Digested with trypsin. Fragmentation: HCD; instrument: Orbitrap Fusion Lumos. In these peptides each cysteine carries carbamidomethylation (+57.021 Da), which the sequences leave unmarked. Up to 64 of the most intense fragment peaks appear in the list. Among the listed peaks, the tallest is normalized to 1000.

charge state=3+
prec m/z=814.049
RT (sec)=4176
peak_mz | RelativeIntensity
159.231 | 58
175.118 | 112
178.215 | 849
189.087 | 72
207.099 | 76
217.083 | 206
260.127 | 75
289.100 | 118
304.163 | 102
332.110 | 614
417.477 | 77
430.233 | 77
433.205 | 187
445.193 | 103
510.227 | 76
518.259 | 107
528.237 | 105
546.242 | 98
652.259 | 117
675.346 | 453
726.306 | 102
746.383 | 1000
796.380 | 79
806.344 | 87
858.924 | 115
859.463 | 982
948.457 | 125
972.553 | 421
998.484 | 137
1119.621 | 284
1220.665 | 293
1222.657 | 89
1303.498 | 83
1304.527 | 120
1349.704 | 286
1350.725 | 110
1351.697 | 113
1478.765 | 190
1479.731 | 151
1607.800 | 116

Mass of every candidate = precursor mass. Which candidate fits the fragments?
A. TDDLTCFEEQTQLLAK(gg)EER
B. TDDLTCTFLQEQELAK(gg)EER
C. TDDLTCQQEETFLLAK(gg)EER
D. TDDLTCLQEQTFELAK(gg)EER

C, which is TDDLTCQQEETFLLAK(gg)EER. Matching the b and y ions to the spectrum gives 13 for A, 12 for B, 17 for C and 12 for D.

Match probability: 0.99
Peak assignments: y1 175.118, y2 304.163, y3 433.205, y4 675.346, y5 746.383, y6 859.463, y6^2 430.233, y7 972.553, y8 1119.621, y9 1220.665, y10 1349.704, y11 1478.765, y15^2 998.484, b2 217.083, b3 332.110, b4 445.193, b5 546.242, y13-H2O^2 858.924, b5-H2O 528.237, b11-H2O 1303.498, a2 189.087